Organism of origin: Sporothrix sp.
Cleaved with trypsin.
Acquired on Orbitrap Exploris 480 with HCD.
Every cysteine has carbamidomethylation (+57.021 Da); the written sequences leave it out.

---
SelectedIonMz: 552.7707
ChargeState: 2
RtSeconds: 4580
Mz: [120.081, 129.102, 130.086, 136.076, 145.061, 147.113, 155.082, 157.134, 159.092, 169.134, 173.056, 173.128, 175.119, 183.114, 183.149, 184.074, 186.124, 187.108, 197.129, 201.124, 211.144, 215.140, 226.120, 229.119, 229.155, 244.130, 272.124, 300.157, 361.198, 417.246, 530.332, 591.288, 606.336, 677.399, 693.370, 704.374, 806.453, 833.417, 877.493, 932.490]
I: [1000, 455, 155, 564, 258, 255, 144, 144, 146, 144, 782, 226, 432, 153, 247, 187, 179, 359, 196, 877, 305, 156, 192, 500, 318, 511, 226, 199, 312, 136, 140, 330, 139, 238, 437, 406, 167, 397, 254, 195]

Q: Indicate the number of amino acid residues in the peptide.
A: 8 residues in total.

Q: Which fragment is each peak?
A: 175.119: y1, 361.198: y2, 591.288: y4, 704.374: y5, 833.417: y6, 932.490: y7, 173.056: b1, 272.124: b2, 145.061: a1, 244.130: a2, 159.092: imm. W

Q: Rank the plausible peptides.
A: (carb)-EVELTEWR
Estimated confidence: fairly confident, 90%
Not ruled out: n/a

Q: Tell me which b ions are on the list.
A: b1 and b2.

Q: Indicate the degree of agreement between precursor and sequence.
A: The mass error is +1.9 ppm, as the calculated m/z is 552.7696.

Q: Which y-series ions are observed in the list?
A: y1, y2, y4, y5, y6 and y7.

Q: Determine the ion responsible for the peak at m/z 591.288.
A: The ion y4 gives the peak at m/z 591.288; it corresponds to the last 4 residues (TEWR), charge 1+.